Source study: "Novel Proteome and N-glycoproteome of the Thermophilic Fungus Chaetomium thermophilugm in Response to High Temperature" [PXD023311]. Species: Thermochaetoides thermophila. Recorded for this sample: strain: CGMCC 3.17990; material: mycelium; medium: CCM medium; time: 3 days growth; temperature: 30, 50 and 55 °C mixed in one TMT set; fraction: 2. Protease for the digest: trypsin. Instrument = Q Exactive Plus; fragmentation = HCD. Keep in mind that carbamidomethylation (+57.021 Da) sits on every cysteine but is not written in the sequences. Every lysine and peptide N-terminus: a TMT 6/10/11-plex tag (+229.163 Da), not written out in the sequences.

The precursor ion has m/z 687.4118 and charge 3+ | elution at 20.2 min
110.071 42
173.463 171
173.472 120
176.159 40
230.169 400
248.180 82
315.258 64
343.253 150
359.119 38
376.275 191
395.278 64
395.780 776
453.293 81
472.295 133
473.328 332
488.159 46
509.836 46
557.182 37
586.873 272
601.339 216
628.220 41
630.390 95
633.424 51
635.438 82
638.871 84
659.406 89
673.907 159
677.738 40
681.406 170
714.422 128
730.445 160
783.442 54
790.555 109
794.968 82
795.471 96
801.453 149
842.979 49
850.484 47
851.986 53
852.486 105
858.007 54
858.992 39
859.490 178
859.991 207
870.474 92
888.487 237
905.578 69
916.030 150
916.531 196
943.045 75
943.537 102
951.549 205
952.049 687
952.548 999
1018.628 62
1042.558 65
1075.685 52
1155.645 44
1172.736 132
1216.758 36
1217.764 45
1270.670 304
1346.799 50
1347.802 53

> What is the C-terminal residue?
Lysine (K)

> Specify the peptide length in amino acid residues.
13 amino acid residues.

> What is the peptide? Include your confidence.
LEEISSPGLDGKK
Match confidence: almost certain, 99%

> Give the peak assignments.
mz,ion
230.169,tag ion
315.258,a(1)
343.253,b(1)
376.275,y(1)
395.780,y(3)++
453.293,y(4)++
472.295,b(2)
509.836,y(5)++
586.873,y(7)++
601.339,b(3)
630.390,y(8)++
673.907,y(9)++
681.406,p-H2O+++
714.422,b(4)
730.445,y(10)++
783.442,b(5)-H2O
790.555,y(3)
794.968,y(11)++
795.471,y(11)++ 13C
801.453,b(5)
842.979,b(12)++
850.484,y(12)-H2O++
859.490,y(12)++
859.991,y(12)++ 13C
870.474,b(6)-H2O
888.487,b(6)
905.578,y(4)
1042.558,b(8)
1075.685,y(6)
1155.645,b(9)
1172.736,y(7)
1270.670,b(10)
1346.799,y(9)
1347.802,y(9) 13C